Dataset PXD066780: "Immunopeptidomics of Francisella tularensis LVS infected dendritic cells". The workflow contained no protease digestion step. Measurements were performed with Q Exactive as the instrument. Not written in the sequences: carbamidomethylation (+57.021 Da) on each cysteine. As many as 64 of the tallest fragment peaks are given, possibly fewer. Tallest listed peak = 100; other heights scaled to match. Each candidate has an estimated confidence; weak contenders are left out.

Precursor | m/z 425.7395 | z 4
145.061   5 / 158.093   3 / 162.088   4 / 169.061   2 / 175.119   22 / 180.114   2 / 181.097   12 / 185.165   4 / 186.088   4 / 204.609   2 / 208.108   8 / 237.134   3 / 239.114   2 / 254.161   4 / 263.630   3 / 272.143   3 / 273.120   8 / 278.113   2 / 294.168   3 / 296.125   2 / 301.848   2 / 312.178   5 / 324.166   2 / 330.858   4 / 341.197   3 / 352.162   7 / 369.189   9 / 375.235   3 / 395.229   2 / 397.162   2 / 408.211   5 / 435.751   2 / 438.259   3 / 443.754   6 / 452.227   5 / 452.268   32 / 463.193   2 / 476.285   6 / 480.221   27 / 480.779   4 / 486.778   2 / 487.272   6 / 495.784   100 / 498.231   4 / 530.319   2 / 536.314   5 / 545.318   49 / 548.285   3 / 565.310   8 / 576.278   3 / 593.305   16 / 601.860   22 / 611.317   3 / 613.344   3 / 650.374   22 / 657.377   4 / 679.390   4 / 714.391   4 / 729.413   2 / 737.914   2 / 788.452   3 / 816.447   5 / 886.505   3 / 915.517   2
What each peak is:
internal SG 145.061
y(1)-NH3 158.093
y(1) 175.119
internal GQ 186.088
b(2)-H2O 208.108
internal PR 254.161
internal SGQ 273.120
y(2)-H2O 294.168
b(3)-NH3 296.125
y(8)³⁺ 301.848
y(2) 312.178
y(9)³⁺ 330.858
b(4)-H2O 352.162
y(7)-NH3²⁺ 395.229
y(8)-NH3²⁺ 443.754
y(8)²⁺ 452.268
b(5)-H2O 480.221
y(9)-H2O²⁺ 486.778
y(9)-NH3²⁺ 487.272
y(9)²⁺ 495.784
b(5) 498.231
y(10)-H2O²⁺ 536.314
y(10)²⁺ 545.318
b(11)-H2O²⁺ 565.310
b(6)-H2O 593.305
y(11)²⁺ 601.860
b(6) 611.317
y(6) 650.374
y(12)-NH3²⁺ 657.377
y(14)²⁺ 737.914
y(8)-NH3 886.505
Possible sequences:
* QPSGQLVSPRPAGLHR [near certain, 99%]
Modified residues: none | Calculated monoisotopic mass: 1698.9278 Da | Share of listed intensity explained: 77% | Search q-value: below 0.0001 | Order taken from the database: Q1-P2, S3-Q5, P9-R10, P11-L14